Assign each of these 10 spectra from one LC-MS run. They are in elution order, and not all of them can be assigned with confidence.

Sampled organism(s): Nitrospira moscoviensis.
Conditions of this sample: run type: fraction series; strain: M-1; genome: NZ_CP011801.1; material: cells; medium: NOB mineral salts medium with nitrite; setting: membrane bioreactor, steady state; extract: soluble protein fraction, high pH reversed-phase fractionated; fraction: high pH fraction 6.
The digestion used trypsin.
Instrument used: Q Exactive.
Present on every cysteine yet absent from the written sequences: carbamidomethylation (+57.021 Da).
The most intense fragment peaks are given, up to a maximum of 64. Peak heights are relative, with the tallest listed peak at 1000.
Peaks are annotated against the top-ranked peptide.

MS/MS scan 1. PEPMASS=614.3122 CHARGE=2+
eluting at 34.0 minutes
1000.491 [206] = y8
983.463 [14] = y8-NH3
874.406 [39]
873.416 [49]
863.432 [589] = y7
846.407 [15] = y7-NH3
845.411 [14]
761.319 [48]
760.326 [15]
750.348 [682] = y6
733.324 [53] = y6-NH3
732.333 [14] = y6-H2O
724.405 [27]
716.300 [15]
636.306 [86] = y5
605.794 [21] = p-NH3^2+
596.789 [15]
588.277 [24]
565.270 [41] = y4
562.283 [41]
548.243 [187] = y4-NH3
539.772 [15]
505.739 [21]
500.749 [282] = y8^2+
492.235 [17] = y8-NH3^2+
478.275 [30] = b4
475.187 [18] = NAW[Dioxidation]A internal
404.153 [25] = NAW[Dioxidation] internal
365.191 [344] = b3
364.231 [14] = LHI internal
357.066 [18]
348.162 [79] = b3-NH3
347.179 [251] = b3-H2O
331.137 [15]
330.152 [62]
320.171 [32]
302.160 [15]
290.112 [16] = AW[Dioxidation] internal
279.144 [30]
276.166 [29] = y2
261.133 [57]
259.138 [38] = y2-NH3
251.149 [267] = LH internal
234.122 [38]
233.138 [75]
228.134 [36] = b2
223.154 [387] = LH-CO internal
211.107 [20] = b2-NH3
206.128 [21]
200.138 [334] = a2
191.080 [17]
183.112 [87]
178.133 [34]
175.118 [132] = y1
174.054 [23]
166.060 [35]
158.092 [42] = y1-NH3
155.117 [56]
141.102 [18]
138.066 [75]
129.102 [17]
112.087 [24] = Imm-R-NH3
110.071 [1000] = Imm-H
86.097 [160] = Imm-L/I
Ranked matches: {"NLHINAW[Dioxidation]ATR": "90%"}

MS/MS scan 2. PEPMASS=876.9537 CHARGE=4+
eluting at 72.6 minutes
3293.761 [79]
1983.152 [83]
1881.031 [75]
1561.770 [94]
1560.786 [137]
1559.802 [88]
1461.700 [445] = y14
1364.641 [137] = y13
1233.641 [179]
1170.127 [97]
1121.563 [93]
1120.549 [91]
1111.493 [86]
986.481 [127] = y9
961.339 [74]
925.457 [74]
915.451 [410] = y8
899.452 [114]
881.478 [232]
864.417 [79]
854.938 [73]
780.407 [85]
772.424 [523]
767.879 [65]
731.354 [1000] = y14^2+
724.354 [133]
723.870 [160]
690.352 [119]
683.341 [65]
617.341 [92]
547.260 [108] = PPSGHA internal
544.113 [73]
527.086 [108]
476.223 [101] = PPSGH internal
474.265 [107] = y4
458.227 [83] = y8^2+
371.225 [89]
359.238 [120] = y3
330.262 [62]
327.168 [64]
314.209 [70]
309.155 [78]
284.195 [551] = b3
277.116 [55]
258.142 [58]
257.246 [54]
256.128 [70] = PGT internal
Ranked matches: {"AVLLSPGTAPLTKDDIEHALPPSGHAPQTDDLAR with an M+1 precursor": "60%"}

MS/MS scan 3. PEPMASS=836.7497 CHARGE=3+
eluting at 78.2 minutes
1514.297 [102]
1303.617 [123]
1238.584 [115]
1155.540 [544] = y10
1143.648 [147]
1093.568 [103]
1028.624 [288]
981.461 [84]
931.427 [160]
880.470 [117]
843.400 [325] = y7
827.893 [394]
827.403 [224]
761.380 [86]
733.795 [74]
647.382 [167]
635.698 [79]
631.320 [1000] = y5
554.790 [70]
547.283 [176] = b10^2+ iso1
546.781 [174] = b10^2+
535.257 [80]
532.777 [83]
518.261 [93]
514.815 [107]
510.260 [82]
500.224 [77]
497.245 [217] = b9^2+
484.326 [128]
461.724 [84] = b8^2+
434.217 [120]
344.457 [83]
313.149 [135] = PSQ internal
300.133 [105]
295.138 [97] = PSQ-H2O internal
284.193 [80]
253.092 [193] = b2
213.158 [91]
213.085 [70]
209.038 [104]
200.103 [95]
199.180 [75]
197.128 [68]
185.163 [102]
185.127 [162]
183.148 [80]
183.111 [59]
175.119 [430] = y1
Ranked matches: {"HDLKPMAEAVLFPSQPDPMLDR with an M+1 precursor": "90%"}

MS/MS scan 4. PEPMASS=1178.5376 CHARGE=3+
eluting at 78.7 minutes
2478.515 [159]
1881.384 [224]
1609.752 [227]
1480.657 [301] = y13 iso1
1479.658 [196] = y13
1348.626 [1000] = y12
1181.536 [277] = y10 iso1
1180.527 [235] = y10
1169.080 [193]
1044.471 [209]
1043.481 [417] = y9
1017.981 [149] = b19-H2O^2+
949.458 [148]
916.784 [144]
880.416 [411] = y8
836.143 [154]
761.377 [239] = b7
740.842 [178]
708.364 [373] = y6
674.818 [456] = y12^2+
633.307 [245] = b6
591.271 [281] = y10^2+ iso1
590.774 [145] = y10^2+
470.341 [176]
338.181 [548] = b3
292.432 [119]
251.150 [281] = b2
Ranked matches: {"LHSSHAQLGATFEEATGWEMPAHYGDVAAEYR with an M+2 precursor": "90%"}

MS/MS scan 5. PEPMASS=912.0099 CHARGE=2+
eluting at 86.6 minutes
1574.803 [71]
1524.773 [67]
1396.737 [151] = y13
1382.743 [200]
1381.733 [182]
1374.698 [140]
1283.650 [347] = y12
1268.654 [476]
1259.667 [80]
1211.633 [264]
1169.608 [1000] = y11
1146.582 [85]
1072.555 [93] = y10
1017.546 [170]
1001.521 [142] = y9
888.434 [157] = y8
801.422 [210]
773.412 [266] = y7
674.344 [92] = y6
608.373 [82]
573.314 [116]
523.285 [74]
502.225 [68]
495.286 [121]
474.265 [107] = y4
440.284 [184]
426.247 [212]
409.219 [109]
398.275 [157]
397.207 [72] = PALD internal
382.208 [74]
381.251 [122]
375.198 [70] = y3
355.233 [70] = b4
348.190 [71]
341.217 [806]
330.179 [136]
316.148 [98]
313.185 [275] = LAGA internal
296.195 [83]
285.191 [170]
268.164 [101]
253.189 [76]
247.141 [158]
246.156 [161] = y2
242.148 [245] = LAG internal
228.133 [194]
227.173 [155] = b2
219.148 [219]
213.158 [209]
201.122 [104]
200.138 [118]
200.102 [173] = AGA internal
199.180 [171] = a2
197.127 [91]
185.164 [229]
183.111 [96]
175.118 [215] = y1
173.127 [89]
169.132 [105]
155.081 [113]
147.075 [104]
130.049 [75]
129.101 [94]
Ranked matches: {"LLAGALNPALDVAEVEAR with an M+1 precursor": "90%"}

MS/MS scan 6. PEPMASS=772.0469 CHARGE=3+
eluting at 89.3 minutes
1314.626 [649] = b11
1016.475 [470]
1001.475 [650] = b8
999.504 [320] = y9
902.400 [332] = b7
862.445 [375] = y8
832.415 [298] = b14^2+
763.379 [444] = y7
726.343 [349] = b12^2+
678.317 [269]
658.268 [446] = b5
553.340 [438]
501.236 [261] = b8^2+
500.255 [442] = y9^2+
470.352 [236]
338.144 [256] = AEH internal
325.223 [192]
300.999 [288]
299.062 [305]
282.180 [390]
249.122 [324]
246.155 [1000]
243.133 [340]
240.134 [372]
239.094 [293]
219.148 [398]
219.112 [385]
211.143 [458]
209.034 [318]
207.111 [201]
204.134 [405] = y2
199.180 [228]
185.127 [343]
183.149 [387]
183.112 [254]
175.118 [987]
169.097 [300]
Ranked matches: {"ERQEDIMVIAEHVLQSCAGK with an M+1 precursor": "90%"}

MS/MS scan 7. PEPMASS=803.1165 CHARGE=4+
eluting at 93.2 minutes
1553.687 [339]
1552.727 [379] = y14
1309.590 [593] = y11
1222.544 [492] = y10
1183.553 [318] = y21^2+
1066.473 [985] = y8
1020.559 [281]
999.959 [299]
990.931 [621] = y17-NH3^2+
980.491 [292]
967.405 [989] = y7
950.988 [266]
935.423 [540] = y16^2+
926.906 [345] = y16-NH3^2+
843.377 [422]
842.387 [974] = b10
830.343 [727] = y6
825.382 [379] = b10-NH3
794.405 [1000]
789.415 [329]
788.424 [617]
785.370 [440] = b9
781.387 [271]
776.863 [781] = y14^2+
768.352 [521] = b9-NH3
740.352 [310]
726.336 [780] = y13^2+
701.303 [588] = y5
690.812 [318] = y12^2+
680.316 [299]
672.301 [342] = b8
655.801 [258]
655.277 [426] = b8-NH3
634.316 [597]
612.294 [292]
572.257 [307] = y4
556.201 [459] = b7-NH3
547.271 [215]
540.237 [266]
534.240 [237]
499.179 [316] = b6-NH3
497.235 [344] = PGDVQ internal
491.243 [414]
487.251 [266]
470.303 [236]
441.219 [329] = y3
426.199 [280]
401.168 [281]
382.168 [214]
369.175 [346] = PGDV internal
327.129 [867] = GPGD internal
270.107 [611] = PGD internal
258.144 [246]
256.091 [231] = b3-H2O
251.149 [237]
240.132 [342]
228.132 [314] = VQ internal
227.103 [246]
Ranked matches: {"DSAGNAGVIGPGDVQWMTAASGVVHEEMHER with an M+2 precursor": "55%", "DSAGN[Deamidated]AGVIGPGDVQWMTAASGVVHEEMHER with an M+1 precursor": "45%"}

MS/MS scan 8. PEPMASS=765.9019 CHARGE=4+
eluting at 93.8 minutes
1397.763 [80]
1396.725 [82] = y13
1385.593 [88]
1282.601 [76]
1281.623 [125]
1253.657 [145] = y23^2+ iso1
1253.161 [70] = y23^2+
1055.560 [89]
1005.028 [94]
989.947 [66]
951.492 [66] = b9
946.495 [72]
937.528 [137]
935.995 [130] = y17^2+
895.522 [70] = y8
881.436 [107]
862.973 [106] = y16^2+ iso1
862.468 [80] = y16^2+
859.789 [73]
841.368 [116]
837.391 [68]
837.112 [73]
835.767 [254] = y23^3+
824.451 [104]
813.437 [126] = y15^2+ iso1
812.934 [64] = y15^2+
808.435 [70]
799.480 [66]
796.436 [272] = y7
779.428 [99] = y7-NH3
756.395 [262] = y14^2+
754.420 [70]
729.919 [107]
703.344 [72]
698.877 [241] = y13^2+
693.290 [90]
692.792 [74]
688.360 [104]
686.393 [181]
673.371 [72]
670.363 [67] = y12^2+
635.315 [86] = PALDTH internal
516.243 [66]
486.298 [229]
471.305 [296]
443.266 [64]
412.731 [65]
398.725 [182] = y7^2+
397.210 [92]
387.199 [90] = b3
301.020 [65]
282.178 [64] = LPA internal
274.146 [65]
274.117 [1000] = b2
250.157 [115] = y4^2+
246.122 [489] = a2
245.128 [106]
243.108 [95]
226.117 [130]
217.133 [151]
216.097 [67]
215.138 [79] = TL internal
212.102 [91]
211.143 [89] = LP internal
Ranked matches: {"SWLPAPALDTHFVLN[Deamidated]GETLTVPAEARPR with an M+1 precursor": "90%"}

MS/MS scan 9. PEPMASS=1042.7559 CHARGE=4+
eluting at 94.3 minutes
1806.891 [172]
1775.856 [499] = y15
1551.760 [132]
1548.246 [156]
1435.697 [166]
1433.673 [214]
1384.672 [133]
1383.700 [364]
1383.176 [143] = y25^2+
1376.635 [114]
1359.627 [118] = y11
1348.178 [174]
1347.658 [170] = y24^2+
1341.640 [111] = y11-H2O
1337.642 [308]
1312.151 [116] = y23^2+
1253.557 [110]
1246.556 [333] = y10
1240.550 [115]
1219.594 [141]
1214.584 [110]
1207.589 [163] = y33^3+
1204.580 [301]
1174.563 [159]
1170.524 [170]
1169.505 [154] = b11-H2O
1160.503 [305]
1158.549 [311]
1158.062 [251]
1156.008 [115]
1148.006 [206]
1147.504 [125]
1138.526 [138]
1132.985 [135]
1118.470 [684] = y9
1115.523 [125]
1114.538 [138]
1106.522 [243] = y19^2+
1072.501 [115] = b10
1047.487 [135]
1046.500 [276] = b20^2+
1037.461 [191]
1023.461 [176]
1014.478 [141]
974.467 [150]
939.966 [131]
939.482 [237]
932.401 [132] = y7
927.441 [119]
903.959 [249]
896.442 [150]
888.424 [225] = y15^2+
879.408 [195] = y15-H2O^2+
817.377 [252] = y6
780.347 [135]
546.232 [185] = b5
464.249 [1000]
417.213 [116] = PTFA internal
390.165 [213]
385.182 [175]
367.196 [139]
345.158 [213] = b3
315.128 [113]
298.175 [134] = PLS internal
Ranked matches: {"LCASNPLSTQDDVAAALVQHEGIPTFAIKGEDNTTYYR with an M+2 precursor": "90%"}

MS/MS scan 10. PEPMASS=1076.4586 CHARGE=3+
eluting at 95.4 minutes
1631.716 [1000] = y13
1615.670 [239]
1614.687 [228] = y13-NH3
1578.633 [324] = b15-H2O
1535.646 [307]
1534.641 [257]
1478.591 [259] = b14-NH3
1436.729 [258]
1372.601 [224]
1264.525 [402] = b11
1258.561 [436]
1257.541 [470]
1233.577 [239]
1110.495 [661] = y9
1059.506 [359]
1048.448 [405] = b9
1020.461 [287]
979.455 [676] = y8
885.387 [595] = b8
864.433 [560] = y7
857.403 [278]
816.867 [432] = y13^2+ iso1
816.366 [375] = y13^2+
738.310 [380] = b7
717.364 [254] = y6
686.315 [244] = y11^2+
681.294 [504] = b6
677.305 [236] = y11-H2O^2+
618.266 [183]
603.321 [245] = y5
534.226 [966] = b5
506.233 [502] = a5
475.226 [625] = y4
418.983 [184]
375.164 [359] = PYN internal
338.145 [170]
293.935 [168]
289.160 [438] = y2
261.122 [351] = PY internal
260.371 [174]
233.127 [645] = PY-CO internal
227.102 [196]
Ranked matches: {"IN[Ammonia-loss]GEHFGFYSESGSTPYNFMDFNKGENR": "70%"}